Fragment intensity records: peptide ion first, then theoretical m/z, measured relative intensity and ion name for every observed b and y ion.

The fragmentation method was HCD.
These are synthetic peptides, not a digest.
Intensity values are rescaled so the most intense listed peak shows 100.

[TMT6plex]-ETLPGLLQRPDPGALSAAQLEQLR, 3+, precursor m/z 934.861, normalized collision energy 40
175.1190	28	y1
288.2030	5	y2
359.2128	33	b1
416.2616	16	y3
460.2605	45	b2
573.3445	40	b3
619.3770	10	b9^2+
658.3882	5	y5
667.9033	1	b10^2+
670.3973	2	b4
725.4168	80	b11^2+
727.4188	25	b5
786.4468	4	y6
802.4539	4	b13^2+
837.9725	11	b14^2+
840.5028	23	b6
857.4839	6	y7
861.4683	3	y16^2+
894.5145	4	b15^2+
928.5211	6	y8
938.0305	5	b16^2+
953.5869	9	b7
973.5491	6	b17^2+
1009.0676	6	b18^2+
1015.5531	10	y9
1073.0969	5	b19^2+
1081.6455	4	b8
1115.6188	9	y21^2+
1128.6372	5	y10
1129.6389	3	b20^2+
1172.1608	2	y22^2+
1194.1603	1	b21^2+
1199.6743	3	y11
1222.6846	6	y23^2+
1256.6957	4	y12
1314.7316	2	b23^2+
1353.7485	100	y13
1449.8263	2	b11
1468.7754	1	y14
1565.8282	6	y15

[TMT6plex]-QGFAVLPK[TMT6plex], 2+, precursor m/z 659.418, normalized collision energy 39
358.2288	26	b1
376.2757	21	y1
415.2502	15	b2
473.3285	100	y2
562.3187	20	b3
586.4125	16	y3
633.3558	35	b4
685.4810	4	y4
732.4242	29	b5
756.5181	4	y5
845.5082	12	b6
960.6080	2	y7

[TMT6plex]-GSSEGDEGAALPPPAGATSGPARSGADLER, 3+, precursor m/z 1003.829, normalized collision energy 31
175.1190	20	y1
304.1616	1	y2
374.2237	2	b2
417.2456	45	y3
461.2557	2	b3
532.2725	3	y4
564.7914	3	y11^2+
590.2983	9	b4
608.3074	2	y12^2+
647.3198	2	b5
658.8313	3	y13^2+
660.3311	1	y6
747.3632	2	y7
762.3467	35	b6
806.9055	4	y17^2+
855.4319	12	y18^2+
891.3893	13	b7
903.9583	100	y19^2+
948.4108	7	b8
960.5003	12	y20^2+
996.0189	9	y21^2+
1019.4479	11	b9
1031.5375	3	y22^2+
1060.0482	21	y23^2+
1090.4850	33	b10
1124.5695	52	y24^2+
1132.0613	2	b23^2+
1175.5773	5	b24^2+
1182.0829	2	y25^2+
1203.5691	77	b11
1210.5936	16	y26^2+
1275.1150	3	y27^2+
1297.1200	55	b27^2+
1300.6218	2	b12
1318.6310	3	y28^2+
1362.1470	4	y29^2+
1418.1833	18	b29^2+
1806.9093	3	y19

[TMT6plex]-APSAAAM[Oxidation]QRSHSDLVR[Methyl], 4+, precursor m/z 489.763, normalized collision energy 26
189.1346	3	y1
288.2030	3	y2
301.2073	17	b1
302.1767	2	y5^2+
370.7061	2	y6^2+
371.2037	2	y9^3+
401.2871	9	y3
414.2221	3	y7^2+
420.2155	9	y10^3+
443.8946	32	y11^3+
451.9013	16	b11^3+
467.5736	45	y12^3+
480.9120	8	b12^3+
491.2527	11	y13^3+
492.2727	11	y8^2+
516.3140	11	y4
519.2543	9	b13^3+
552.6143	9	y15^3+
556.3292	100	b4
556.9490	6	b14^3+
565.3029	2	b9^2+
603.3461	18	y5
608.8189	5	b10^2+
627.3663	40	b5
629.8197	59	y10^2+
665.3383	82	y11^2+
677.3484	6	b11^2+
698.4034	10	b6
700.8568	44	y12^2+
736.3754	9	y13^2+
779.8914	3	y14^2+

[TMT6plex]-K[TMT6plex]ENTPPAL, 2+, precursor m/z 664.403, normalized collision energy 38
132.1019	1	y1
203.1390	3	y2
300.1918	33	y3
397.2445	100	y4
466.2843	67	b4^2+
498.2922	2	y5
514.8107	19	b5^2+
563.3370	8	b6^2+
587.4281	9	b1
598.8556	24	b7^2+
716.4707	6	b2
830.5136	22	b3
931.5613	23	b4

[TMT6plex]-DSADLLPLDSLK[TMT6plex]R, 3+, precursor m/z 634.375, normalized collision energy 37
175.1190	20	y1
323.2341	2	y3^2+
345.1971	14	b1
366.7501	100	y4^2+
424.2636	5	y5^2+
432.2292	6	b2
503.2663	7	b3
529.3320	43	y7^2+
532.3768	1	y2
585.8740	7	y8^2+
618.2932	93	b4
642.4161	28	y9^2+
699.9295	4	y10^2+
731.3773	59	b5
732.4929	10	y4
735.4481	4	y11^2+
778.9641	13	y12^2+
844.4614	39	b6
847.5199	5	y5
864.0032	10	b12^2+
960.6039	3	y6
1054.5981	1	b8
1057.6567	33	y7
1169.6251	9	b9
1283.8248	1	y9

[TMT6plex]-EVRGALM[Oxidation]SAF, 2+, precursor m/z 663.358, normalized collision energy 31
166.0863	50	y1
237.1234	28	y2
324.1554	7	y3
359.2128	36	b1
371.7241	10	b5^2+
428.2661	29	b6^2+
458.2812	12	b2
471.1908	3	y4
501.7838	33	b7^2+
545.2999	56	b8^2+
580.8184	100	b9^2+
614.3823	15	b3
742.4409	7	b5
855.5250	22	b6
967.5030	21	y9
1002.5604	7	b7
1089.5924	7	b8

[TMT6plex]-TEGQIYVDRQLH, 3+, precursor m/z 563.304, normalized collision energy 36
156.0768	76	y1
277.1639	11	y4^2+
384.2116	9	y6^2+
460.2605	24	b2
465.7432	13	y7^2+
517.2819	23	b3
553.3205	11	y4
645.3405	100	b4
646.3458	50	b9^2+
668.3475	29	y5
710.3751	37	b10^2+
758.4246	45	b5
766.9172	29	b11^2+
767.4158	73	y6
930.4792	45	y7
1043.5632	7	y8
1135.5833	5	b8

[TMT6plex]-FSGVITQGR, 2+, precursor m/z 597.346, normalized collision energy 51
175.1190	44	y1
232.1404	13	y2
360.1990	9	y3
377.2386	21	b1
461.2467	7	y4
464.2707	26	b2
521.2921	100	b3
574.3307	4	y5
620.3605	46	b4
730.4206	3	y7
733.4446	5	b5
817.4526	5	y8